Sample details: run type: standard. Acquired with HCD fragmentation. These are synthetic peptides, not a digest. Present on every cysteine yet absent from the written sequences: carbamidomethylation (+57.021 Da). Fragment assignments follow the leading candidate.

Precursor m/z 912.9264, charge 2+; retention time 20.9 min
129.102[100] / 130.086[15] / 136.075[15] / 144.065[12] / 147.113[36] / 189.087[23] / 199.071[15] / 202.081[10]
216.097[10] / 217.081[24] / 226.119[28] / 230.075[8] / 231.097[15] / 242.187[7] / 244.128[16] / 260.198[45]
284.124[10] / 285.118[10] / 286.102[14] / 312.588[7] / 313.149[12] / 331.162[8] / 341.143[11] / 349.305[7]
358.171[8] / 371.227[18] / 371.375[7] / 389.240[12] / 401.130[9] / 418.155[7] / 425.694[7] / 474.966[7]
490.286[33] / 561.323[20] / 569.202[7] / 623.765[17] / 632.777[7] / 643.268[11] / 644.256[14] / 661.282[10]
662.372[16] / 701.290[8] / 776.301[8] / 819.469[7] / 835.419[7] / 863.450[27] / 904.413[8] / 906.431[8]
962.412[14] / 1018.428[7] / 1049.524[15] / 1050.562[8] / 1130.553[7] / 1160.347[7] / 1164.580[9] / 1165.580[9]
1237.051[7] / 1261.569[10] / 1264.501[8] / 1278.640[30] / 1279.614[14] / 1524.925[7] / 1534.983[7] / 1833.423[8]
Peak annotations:
147.113,y1 +K
260.198,y2 +I
389.240,y3 +E
490.286,y4 +T
561.323,y5 +A
662.372,y6 +T
863.450,y8 +SN
1164.580,y11 +DSV
1278.640,y12 +N
217.081,b2 +DT
661.282,b6
776.301,b7 +D
962.412,b9 +SV
632.777,b12²⁺ +SNT
129.102,y1-H2O
130.086,y1-NH3
242.187,y2-H2O
371.227,y3-H2O
1261.569,y12-NH3
199.071,b2-H2O
286.102,b3-H2O
401.130,b4-H2O
643.268,b6-H2O
644.256,b6-NH3
623.765,b12-H2O²⁺
189.087,a2
904.413,p-NH3²⁺
216.097,int NT
231.097,int TE
244.128,int DK
313.149,int SDK-H2O
331.162,int SDK
358.171,int DKN
1165.580,y11 iso1
Peptide call: DTSDKNDSVSNTATEIK [confident]
Modified residues: none | Formula: C72H121N21O34 | Precursor error: -0.1 ppm | Intensity explained: 70% | Cleavages seen: 11 of 16 | Precursor neutral mass: 1823.838 Da | Residues whose order the peaks leave open: D1-T2, S3-K5, S8-V9, S10-N11